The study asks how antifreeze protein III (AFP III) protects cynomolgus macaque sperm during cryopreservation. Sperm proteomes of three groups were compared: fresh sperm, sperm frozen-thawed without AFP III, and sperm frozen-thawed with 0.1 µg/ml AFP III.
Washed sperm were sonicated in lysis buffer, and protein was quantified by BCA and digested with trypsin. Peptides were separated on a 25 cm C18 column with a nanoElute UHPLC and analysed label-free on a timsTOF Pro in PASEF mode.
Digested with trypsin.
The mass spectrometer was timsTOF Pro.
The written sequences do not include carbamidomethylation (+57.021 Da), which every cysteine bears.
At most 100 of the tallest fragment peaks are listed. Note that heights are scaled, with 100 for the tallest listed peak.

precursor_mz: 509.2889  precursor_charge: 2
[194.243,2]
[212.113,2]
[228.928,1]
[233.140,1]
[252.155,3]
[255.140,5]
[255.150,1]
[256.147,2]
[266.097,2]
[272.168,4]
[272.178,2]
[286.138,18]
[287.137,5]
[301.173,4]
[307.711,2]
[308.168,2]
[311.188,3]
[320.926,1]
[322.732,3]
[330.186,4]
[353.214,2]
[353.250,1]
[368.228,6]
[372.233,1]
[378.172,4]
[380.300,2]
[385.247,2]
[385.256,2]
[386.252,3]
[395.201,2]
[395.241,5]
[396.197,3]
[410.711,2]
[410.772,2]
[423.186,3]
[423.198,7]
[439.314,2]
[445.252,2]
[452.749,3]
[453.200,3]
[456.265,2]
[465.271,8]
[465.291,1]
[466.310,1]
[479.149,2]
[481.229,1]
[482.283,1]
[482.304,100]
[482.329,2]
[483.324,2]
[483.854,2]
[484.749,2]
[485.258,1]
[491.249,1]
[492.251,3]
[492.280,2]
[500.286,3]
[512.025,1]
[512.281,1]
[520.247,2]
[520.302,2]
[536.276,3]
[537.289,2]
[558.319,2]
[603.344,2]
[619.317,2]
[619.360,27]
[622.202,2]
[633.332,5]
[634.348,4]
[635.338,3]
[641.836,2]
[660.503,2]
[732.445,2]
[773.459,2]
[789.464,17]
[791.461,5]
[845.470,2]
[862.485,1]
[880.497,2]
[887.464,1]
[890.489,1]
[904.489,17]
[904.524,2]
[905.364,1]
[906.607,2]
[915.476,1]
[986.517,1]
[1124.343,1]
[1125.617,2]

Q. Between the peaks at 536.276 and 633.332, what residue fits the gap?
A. Subtraction gives 97.056, which matches the residue mass of proline (P) (97.053).

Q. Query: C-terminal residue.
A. The residue is arginine (R).

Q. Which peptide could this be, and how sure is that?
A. LDGLHPLPR - 0.99

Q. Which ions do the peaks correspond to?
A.
- 482.304: y4
- 619.360: y5
- 286.138: b3
- 904.489: y8
- 789.464: y7
- 465.271: y4-NH3
- 368.228: y3-NH3
- 255.140: y2-NH3
- 395.241: y7 2+
- 633.332: b6
- 272.168: y2
- 536.276: b5
- 452.749: y8 2+
- 500.286: parent-H2O 2+
- 445.252: int HPLP
- 385.256: y3
- 732.445: y6
- 308.168: b6-H2O 2+
- 233.140: y4-NH3 2+
- 887.464: y8-NH3